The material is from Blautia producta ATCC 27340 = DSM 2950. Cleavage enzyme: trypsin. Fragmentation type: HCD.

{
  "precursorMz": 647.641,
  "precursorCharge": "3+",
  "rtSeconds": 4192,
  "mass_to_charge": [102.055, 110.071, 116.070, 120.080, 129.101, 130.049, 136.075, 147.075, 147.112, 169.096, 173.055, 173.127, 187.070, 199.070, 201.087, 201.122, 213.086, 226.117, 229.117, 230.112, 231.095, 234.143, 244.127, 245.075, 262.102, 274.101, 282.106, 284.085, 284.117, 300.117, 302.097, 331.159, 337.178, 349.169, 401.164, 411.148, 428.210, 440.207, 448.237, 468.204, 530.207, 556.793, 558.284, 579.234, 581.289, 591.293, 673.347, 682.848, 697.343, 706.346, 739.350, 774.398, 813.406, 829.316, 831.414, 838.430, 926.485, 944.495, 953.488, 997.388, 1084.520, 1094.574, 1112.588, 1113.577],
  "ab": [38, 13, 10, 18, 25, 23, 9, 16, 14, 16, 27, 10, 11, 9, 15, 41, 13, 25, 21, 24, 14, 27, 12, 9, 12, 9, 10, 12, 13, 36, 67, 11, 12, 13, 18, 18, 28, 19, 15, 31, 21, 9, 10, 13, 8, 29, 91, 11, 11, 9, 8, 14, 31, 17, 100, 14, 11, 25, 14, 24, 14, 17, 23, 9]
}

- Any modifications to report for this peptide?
  No reportable modification.

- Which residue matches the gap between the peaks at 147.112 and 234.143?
  The gap comes to 87.031. The residue that fits is serine (S), residue mass 87.032.

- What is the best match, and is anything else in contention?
  DGEVEPSDPAIGTPQVDSK - near certain, 99%

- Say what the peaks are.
  - 831.414: y8
- 673.347: y6
- 302.097: b3
- 201.122: int EV-28
- 102.055: imm(E)
- 300.117: int PSD
- 813.406: y8-18
- 468.204: int PSDPA
- 234.143: y2
- 173.055: b2
- 944.495: y9
- 226.117: int PQ
- 129.101: y1-18
- 1112.588: y11
- 229.117: int EV
- 530.207: b5
- 401.164: b4
- 1094.574: y11-18
- 829.316: b8
- 169.096: int PA
- 448.237: y4
- 774.398: y7
- 147.112: y1
- 349.169: y3
- 213.086: int DP
- 337.178: y6^2
- 284.085: b3-18
- 697.343: y14-18^2
- 926.485: y9-18
- 187.070: int GE
- 331.159: y3-18
- 282.106: int PSD-18
- 558.284: y5-18
- 706.346: y14^2
- 274.101: a3
- 556.793: y11^2
- 581.289: int PSDPAI